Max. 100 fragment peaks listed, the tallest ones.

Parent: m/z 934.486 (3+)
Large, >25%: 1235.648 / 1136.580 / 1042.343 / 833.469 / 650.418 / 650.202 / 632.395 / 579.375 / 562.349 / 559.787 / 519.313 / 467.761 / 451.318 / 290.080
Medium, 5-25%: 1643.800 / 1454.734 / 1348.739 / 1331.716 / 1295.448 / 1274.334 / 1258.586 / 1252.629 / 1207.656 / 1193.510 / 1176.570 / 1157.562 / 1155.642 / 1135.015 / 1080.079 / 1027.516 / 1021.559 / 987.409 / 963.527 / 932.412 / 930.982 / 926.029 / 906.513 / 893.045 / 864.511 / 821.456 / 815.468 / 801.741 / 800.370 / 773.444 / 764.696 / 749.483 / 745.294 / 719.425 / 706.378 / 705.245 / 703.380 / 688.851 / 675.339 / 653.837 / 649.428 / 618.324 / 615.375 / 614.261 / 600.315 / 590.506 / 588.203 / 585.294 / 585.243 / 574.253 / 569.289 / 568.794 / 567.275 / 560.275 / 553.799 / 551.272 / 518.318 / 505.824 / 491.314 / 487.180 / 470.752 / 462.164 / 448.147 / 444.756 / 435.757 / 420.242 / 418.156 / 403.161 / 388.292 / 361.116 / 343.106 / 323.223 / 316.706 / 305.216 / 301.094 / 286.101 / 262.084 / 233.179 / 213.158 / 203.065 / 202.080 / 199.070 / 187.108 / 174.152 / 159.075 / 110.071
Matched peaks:
tag ion	305.22
internal-C[Carbamidomethyl]EA-H2O	343.11
internal-C[Carbamidomethyl]EA	361.12
internal-NTSD	418.16
b1	420.24
internal-GTC[Carbamidomethyl]E	448.15
y1	451.32
internal-TC[Carbamidomethyl]EA	462.16
a2	491.31
b2	519.31
y2-NH3	562.35
y2	579.38
b3	632.40
y3	650.42
b4	719.43
y4	749.48
b5-H2O	815.47
b5	833.47
y5	864.51
b7	1021.56
b8	1136.58
a9	1207.66
b9	1235.65
b10-NH3	1331.72
b10	1348.74
Candidate peptides:
- [TMTpro]-DVISNTSDVIGTC[Carbamidomethyl]EAADVAQK[TMTpro] 0.99
Formula: C105[13C]14H199N27[15N]4O43S
Bond coverage: 14 of 20
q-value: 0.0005
Organism: Homo sapiens
Observed mass: 2800.436 Da

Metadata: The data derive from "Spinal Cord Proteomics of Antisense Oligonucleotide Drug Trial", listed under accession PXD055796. The sample analysed here came from Homo sapiens. Post-mortem spinal cord tissue from C9orf72 ALS patients treated with the antisense oligonucleotide BIIB078, untreated C9orf72 ALS cases and controls was profiled by global proteomics to assess target engagement and proteome changes. Samples were TMT-multiplexed in two batches, each fractionated offline by high-pH reversed-phase chromatography. The sample: run type: fraction series; material: spinal cord tissue; extract: high-pH reversed-phase peptide fraction; fraction: 60. Cleavage enzyme: trypsin. MS/MS on Orbitrap Astral, fragmentation by HCD.